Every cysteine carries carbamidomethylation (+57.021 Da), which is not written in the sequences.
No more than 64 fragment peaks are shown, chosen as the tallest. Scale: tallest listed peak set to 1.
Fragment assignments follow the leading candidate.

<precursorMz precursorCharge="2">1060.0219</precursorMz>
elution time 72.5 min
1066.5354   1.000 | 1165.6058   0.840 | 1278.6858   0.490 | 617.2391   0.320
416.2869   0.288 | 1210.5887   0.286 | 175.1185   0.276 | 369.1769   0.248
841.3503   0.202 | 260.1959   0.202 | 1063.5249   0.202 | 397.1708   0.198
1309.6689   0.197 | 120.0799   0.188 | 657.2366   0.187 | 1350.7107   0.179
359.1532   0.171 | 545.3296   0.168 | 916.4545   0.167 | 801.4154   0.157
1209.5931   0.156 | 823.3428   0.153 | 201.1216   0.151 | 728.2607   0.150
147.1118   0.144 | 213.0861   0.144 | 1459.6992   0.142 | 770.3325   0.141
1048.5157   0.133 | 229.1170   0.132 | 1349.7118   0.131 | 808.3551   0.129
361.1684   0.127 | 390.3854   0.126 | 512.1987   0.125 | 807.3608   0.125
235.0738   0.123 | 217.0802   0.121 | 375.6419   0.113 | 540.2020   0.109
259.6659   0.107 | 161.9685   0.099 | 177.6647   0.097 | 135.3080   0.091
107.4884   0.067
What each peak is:
  147.1118 y1 +K
  260.1959 y2 +I
  416.2869 y4 +GV
  545.3296 y5 +E
  1066.5354 y10
  1165.6058 y11 +V
  1278.6858 y12 +I
  1349.7118 y13 +A
  229.1170 b2 +LD
  657.2366 b6
  841.3503 b8 +LA
  1048.5157 y10-18
  823.3428 b8-18
  201.1216 a2
  359.1532 int(GTEA)
  1350.7107 y13 isotope
Candidates, best first:
* LDT[Dehydrated]DDDLAIVGTEAYEGVIK | 20%
* LDTD[Dehydrated]DDLAIVGTEAYEGVIK | 20%
* LDTDD[Dehydrated]DLAIVGTEAYEGVIK | 20%
* LDTDDD[Dehydrated]LAIVGTEAYEGVIK | 20%
The peaks do not settle the modification site.
Taxon: Methanococcus maripaludis
Precursor neutral mass: 2118.029 Da

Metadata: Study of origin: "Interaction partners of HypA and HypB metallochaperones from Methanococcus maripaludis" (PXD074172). The sample comes from Methanococcus maripaludis. Conditions of this sample: material: Strep-Tactin affinity-purified protein complexes. The protease used was trypsin. Which instrument? Orbitrap Fusion Lumos.